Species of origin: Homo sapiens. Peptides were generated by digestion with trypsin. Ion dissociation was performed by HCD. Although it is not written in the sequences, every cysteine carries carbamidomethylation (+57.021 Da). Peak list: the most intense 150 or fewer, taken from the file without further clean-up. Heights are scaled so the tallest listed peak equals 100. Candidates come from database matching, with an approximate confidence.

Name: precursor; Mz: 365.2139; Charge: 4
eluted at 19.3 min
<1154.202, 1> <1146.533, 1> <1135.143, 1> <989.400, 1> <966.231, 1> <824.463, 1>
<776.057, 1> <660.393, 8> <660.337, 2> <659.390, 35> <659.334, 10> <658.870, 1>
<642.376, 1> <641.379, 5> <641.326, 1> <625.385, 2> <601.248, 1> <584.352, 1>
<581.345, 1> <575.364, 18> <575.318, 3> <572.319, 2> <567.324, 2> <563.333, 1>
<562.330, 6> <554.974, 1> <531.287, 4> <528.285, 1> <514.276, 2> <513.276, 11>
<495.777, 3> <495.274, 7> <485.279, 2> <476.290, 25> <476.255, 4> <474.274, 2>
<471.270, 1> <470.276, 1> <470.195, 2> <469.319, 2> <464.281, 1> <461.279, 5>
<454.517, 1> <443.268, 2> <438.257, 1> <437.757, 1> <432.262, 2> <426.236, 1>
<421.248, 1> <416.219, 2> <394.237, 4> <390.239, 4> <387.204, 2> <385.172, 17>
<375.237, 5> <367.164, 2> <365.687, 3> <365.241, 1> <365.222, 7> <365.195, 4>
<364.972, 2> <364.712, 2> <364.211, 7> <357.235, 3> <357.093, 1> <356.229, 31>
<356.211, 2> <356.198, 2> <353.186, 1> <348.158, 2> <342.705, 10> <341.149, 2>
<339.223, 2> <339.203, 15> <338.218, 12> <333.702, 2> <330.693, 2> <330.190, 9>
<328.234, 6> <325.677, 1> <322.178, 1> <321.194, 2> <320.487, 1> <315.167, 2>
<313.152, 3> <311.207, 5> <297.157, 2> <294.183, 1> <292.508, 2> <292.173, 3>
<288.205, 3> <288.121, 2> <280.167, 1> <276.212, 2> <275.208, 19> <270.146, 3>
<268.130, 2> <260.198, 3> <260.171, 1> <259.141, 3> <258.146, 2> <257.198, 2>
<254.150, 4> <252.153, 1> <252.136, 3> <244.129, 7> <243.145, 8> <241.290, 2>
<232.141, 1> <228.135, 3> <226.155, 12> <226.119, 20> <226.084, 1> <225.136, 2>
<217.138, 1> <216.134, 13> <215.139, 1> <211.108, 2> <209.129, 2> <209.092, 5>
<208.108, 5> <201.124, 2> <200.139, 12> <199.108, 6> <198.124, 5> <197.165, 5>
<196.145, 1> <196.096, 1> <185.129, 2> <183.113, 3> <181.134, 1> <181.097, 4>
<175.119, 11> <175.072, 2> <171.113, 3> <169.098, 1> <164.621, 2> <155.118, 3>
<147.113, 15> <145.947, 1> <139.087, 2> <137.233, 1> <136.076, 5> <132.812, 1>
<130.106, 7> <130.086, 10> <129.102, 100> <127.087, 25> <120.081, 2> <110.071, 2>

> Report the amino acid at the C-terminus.
Lysine, K.

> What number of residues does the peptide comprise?
Peptide length = 13 residues.

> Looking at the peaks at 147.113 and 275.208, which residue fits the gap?
Gap: 128.095 | Match: lysine (K) | Residue mass: 128.095

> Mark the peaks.
147.113 is y1; 275.208 is y2; 390.239 is y3; 461.279 is y4; 562.330 is y5; 330.190 is y6²⁺; 394.237 is y7²⁺; 437.757 is y8²⁺; 292.173 is y8³⁺; 495.274 is y9²⁺; 243.145 is b2; 356.229 is b3; 469.319 is b4; 584.352 is b5; 129.102 is y1-H2O; 130.086 is y1-NH3; 257.198 is y2-H2O; 443.268 is y4-H2O; 225.136 is b2-H2O; 226.119 is b2-NH3; 338.218 is b3-H2O; 339.203 is b3-NH3; 226.155 is b4-H2O²⁺; 567.324 is b5-NH3; 328.234 is a3; 252.136 is int PTA-H2O; 270.146 is int PTA; 288.121 is int TAN[+0.9840]; 315.167 is int AN[+0.9840]K; 385.172 is int PTAN[+0.9840]; 416.219 is int TAN[+0.9840]K; 130.106 is y1-H2O 13C; 276.212 is y2 13C; 292.508 is y8³⁺ 13C; 330.693 is y6²⁺ 13C; 339.223 is b3-H2O 13C; 357.235 is b3 13C; 438.257 is y8²⁺ 13C; 495.777 is y9²⁺ 13C; 563.333 is y5 13C

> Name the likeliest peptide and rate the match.
KNILDSKPTAN[+0.9840]KK [almost certain, 99%]

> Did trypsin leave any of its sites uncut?
Total missed: 2 (after K1 and K12).

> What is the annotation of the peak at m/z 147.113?
m/z 147.113 represents y1, namely the last residue (K), charge 1+.

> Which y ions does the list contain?
y1, y2, y3, y4, y5, y6, y7, y8 and y9.